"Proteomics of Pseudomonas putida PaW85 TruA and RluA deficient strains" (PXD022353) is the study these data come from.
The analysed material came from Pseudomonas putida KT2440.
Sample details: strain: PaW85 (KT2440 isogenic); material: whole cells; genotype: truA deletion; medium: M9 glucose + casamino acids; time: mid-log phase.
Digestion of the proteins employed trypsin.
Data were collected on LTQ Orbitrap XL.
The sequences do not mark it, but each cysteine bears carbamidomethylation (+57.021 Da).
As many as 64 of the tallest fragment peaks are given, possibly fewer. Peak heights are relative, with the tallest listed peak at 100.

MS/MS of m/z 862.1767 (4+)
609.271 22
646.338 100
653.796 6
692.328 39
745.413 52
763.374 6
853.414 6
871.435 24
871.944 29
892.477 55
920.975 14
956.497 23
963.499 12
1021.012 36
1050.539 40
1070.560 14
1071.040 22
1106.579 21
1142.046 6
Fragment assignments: 646.338 is y6, 745.413 is y7 +V, 892.477 is y8 +F, 963.499 is y9 +A, 1050.539 is y10 +S, 871.435 is y18²⁺, 920.975 is y19²⁺ +V, 956.497 is y20²⁺ +A, 1021.012 is y21²⁺ +E, 1070.560 is y22²⁺ +V, 692.328 is b7, 763.374 is b8 +A, 1142.046 is b26²⁺, 871.944 is y18²⁺ M+1
Best match: TTGFDAVAAEGGSAAVEAVGAAHNAGISAFVGEELAK (confidence 0.90)
Modified residues: none | Molecular formula: C149H233N41O53 | Intensity explained: 85% | Backbone bonds with an ion: 13 of 36 | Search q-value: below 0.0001 | Observed mass: 3444.678 Da